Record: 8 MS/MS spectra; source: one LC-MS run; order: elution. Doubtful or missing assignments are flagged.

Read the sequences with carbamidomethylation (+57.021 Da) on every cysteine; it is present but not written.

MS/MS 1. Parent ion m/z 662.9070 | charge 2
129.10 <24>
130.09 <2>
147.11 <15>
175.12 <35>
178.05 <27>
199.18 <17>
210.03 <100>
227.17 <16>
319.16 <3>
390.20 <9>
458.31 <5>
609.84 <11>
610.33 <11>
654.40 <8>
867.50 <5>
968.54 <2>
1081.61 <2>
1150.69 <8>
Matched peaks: 175.12 -> y(1); 458.31 -> y(4); 227.17 -> b(2); 867.50 -> b(8); 1150.69 -> b(11); 1081.61 -> y(10)-NH3; 199.18 -> a(2)
Candidates: {"ILIANRGEIAVR": "80%"}

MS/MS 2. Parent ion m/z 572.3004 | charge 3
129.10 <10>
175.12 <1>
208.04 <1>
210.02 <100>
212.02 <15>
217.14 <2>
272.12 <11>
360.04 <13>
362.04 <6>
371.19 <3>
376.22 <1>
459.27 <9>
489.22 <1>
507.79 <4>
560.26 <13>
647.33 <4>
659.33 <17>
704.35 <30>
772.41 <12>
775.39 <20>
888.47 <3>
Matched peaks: 175.12 -> y(1); 459.27 -> y(4); 647.33 -> y(6); 704.35 -> y(7); 775.39 -> y(8); 888.47 -> y(9)
Candidates: {"GYHKPIMLAGGMGNIR": "90%"}
Molecular formula: C75H123N23O19S2 | Precursor error: -0.8 ppm | Matched intensity: 24% | Order taken from the database: G1-M7, G11-M12, G13-I15

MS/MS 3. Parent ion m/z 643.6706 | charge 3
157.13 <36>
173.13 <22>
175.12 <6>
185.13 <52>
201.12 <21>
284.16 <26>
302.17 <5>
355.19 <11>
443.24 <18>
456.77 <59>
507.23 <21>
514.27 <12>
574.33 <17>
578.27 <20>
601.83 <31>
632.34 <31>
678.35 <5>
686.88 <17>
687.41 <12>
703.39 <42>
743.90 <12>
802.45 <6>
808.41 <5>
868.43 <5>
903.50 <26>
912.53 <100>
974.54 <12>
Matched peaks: 175.12 -> y(1); 632.34 -> y(7); 703.39 -> y(8); 802.45 -> y(9); 903.50 -> y(10); 974.54 -> y(11); 601.83 -> y(13)²⁺; 686.88 -> y(15)²⁺; 743.90 -> y(16)²⁺; 808.41 -> y(17)²⁺; 185.13 -> b(2); 678.35 -> y(15)-NH3²⁺; 157.13 -> a(2); 173.13 -> internal-TV-CO; 201.12 -> internal-TV
Candidates: {"LAEENGIDLATVAGTGKGGR": "99%"}
Molecular formula: C80H137N25O30 | Precursor error: -3.3 ppm | Matched intensity: 52% | Order taken from the database: L1-A2, G6-I7, D8-L9, G14-G19

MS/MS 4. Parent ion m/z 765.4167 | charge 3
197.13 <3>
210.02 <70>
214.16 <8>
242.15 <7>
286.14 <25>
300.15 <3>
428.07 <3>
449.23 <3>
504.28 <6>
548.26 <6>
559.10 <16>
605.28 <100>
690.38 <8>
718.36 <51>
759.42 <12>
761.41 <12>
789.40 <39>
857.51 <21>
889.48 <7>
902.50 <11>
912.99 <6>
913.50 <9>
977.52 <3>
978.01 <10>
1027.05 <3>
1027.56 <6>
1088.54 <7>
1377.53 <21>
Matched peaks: 449.23 -> y(5); 912.99 -> y(19)²⁺; 977.52 -> y(20)²⁺; 1027.05 -> y(21)²⁺; 242.15 -> b(2); 690.38 -> y(14)-H2O²⁺; 214.16 -> a(2); 759.42 -> precursor-H2O³⁺; 1027.56 -> y(21)²⁺+i
Candidates: {"QLVEGIEAGLSHQTLLGVTGSGK": "60%"}

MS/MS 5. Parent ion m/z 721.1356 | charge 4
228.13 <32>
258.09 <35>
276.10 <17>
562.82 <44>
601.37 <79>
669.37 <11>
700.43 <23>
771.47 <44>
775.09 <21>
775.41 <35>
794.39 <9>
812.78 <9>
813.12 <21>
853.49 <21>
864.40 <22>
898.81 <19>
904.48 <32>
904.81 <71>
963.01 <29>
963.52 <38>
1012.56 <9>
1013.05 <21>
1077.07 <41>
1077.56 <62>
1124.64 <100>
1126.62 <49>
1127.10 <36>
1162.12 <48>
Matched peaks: 601.37 -> y(6); 700.43 -> y(7); 771.47 -> y(8); 1124.64 -> y(12); 562.82 -> y(12)²⁺; 963.01 -> y(19)²⁺; 1012.56 -> y(20)²⁺; 1077.07 -> y(21)²⁺; 1126.62 -> y(22)²⁺; 1162.12 -> y(23)²⁺; 775.09 -> y(23)³⁺; 812.78 -> y(24)³⁺; 904.48 -> y(27)³⁺; 228.13 -> b(3); 258.09 -> internal-GSM-H2O; 276.10 -> internal-GSM; 813.12 -> y(24)³⁺+i; 904.81 -> y(27)³⁺+i; 963.52 -> y(19)²⁺+i; 1013.05 -> y(20)²⁺+i
Candidates: {"GLGSMIAVEVFEKGTHTPNAAAVGQVVAK": "90%"}
Molecular formula: C127H209N35O39S | Precursor error: -1.2 ppm | Matched intensity: 78% | Order taken from the database: G1-L2, S4-M5, F11-T17, P18-A21, G24-K29

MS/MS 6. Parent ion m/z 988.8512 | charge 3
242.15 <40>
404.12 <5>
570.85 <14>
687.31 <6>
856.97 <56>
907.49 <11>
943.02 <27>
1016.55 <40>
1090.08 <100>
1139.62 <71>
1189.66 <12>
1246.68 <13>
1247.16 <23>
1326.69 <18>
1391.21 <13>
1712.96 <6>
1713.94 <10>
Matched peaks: 1712.96 -> y(18); 856.97 -> y(18)²⁺; 907.49 -> y(19)²⁺; 943.02 -> y(20)²⁺; 1016.55 -> y(21)²⁺; 1090.08 -> y(22)²⁺; 1139.62 -> y(23)²⁺; 1246.68 -> y(25)²⁺; 1326.69 -> y(26)²⁺; 242.15 -> b(3); 687.31 -> b(7); 404.12 -> internal-GACD
Candidates: {"ALGACDVVFFATPHGVAHALAGELLAAGTK": "90%"}
Molecular formula: C134H210N36O38S | Precursor error: -0.3 ppm | Matched intensity: 85% | Order taken from the database: A1-G3, D6-V7, P13-K30

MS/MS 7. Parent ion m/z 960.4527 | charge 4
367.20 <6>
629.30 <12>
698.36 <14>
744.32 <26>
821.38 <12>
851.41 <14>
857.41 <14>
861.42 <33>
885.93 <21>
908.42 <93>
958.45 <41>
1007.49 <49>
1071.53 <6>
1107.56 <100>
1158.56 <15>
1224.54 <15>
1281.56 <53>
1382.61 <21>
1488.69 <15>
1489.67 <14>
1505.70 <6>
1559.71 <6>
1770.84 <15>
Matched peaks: 821.38 -> y(7); 908.42 -> y(8); 1007.49 -> y(9); 1224.54 -> y(11); 1281.56 -> y(12); 1382.61 -> y(13); 1505.70 -> b(13); 851.41 -> b(15)²⁺; 1158.56 -> y(22)-NH3²⁺
Candidates: {"AQNAVLVAHYYCDPVIQALAEETGGCVSDSLEMAR selected as M+1": "60%"}

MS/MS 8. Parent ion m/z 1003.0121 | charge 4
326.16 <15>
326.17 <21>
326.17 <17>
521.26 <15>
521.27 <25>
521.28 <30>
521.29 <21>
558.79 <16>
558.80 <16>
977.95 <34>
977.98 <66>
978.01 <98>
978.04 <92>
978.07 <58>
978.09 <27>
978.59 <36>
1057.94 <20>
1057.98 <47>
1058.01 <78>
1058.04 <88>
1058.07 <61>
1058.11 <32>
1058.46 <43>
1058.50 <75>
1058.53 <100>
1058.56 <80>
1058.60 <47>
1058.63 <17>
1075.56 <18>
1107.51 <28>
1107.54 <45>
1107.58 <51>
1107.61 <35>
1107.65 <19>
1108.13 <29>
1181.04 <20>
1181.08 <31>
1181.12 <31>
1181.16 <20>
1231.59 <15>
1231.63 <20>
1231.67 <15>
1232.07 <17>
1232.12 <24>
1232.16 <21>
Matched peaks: 521.28 -> y(4); 558.80 -> y(9)²⁺; 1231.63 -> y(10); 978.01 -> y(17)²⁺; 1058.04 -> y(18)²⁺; 1107.58 -> y(19)²⁺; 1181.12 -> y(20)²⁺; 1075.56 -> b(9); 1058.53 -> b(9)-NH3; 1232.12 -> b(21)-H2O²⁺; 326.17 -> internal-PLD
Candidates: {"GKYGLVFFYPLDFTFVCPSELIALDNRIPDFQAR": "60%"}

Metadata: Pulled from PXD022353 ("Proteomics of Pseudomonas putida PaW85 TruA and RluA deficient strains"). The biological source of the sample is Pseudomonas putida KT2440. The protease used was trypsin. Acquisition instrument: LTQ Orbitrap XL.